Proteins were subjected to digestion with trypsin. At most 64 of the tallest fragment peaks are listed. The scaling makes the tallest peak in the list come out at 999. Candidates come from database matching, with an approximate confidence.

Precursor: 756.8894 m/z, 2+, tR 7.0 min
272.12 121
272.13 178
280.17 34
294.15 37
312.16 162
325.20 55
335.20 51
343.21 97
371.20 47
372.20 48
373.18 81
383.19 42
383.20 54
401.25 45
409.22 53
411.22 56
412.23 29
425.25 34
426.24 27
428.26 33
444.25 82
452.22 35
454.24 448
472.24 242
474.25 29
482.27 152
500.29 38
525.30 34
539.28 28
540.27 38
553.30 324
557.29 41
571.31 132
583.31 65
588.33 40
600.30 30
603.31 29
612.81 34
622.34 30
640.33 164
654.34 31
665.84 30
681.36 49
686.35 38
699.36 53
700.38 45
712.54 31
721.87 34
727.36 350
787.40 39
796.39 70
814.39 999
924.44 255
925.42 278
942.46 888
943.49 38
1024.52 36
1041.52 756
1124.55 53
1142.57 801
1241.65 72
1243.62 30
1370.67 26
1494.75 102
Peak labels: 814.39 (y(8)), 942.46 (y(9)), 1142.57 (y(11)), 1041.52 (y(10)), 454.24 (b(5)-H2O), 727.36 (y(7)), 553.30 (b(6)-H2O), 925.42 (y(9)-NH3), 924.44 (y(9)-H2O), 472.24 (b(5)), 640.33 (y(6)), 482.27 (y(4)), 571.31 (b(6)), 272.12 (b(3)), 1241.65 (y(12)), 796.39 (y(8)-H2O), 583.31 (y(5)), 699.36 (b(7)), 1124.55 (y(11)-H2O), 335.20 (y(3)), 681.36 (b(7)-H2O), 371.20 (b(4)), 612.81 (y(12)-NH3^2+), 1370.67 (y(13))
Hits:
1. AAEVTVQSSGTFSTK: almost certain
PTMs: none
Matched intensity: 77%
Cleavages seen: 11 of 14